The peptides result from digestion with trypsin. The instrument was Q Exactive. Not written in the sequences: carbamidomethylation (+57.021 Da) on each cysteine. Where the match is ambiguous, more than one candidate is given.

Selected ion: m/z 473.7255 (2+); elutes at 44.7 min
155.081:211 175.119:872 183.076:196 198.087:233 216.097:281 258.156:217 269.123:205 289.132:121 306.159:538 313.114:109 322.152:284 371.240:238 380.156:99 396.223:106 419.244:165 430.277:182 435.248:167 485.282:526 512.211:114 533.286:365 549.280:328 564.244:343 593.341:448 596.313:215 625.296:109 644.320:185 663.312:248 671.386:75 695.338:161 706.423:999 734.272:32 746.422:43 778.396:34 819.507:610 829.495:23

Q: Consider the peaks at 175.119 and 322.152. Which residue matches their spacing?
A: The observed gap, 147.033, agrees with the residue mass of methionine (M) with oxidation, 147.035.

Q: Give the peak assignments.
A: 175.12 (y(1)); 322.15 (y(2)); 549.28 (y(4)); 183.08 (b(2)); 512.21 (b(5)); 625.30 (b(6)); 258.16 (y(2)-CH4SO); 371.24 (y(3)-CH4SO); 485.28 (y(4)-CH4SO); 380.16 (b(4)-H2O); 155.08 (a(2))

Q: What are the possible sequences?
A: [Gln->pyro-Glu]-QASQNIM[Oxidation]R
Confidence in the match: 0.99

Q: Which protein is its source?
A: Apolipoprotein B-100 (LOC123723740, A0A1S3M8S7), residues 720 to 727 (not unique: other genes encoding it, 1).

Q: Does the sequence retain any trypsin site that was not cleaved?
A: No, none.

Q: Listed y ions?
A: y1, y2 and y4.